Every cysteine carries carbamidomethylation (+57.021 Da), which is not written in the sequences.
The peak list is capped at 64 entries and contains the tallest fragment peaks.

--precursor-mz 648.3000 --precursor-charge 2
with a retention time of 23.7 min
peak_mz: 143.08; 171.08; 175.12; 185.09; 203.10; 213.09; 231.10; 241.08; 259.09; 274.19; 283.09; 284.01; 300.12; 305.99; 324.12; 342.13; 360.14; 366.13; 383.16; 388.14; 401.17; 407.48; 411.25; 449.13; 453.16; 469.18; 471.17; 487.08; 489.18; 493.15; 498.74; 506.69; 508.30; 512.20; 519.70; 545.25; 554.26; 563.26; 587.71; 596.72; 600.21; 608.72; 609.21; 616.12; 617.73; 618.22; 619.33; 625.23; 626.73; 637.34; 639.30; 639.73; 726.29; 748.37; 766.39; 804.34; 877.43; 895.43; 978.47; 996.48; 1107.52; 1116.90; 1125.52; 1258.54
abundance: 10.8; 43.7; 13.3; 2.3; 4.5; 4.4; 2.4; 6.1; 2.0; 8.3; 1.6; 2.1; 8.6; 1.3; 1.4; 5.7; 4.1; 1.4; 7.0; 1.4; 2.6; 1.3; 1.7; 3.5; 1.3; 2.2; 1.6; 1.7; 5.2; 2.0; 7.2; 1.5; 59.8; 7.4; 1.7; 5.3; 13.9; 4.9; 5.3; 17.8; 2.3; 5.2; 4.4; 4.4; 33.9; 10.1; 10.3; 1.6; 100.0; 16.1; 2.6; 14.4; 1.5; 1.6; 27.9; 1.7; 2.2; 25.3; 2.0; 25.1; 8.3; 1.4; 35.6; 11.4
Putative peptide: (+42.01)-QETEEEPHVR (confidence 0.99)
Formula: C53H82N16O22; Calculated mass: 1294.5790 Da; Bond coverage: 9 of 9; Protein: Solute carrier family 35 member F1 (SLC35F1, Q5T1Q4); Observed mass: 1294.585 Da
Peak labels:
- a1, 143.08
- b1, 171.08
- y1, 175.12
- int(ET-CO), 203.10
- int(ET-H2O), 213.09
- int(ET), 231.10
- int(EE-H2O), 241.08
- int(EE), 259.09
- y2, 274.19
- b2-NH3, 283.09
- b2, 300.12
- int(ETE-H2O), 342.13
- int(ETE), 360.14
- b3-H2O, 383.16
- int(EEE), 388.14
- b3, 401.17
- y3, 411.25
- int(ETEE), 489.18
- y8²⁺, 498.74
- y4, 508.30
- b4-H2O, 512.20
- y9-H2O²⁺, 554.26
- y9²⁺, 563.26
- y5-H2O, 619.33
- y5, 637.34
- prec-H2O²⁺, 639.30
- y6, 766.39
- y7-H2O, 877.43
- y7, 895.43
- y8-H2O, 978.47
- y8, 996.48
- y9-H2O, 1107.52
- y9, 1125.52

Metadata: Sample origin: Homo sapiens. Spectra were acquired by HCD fragmentation.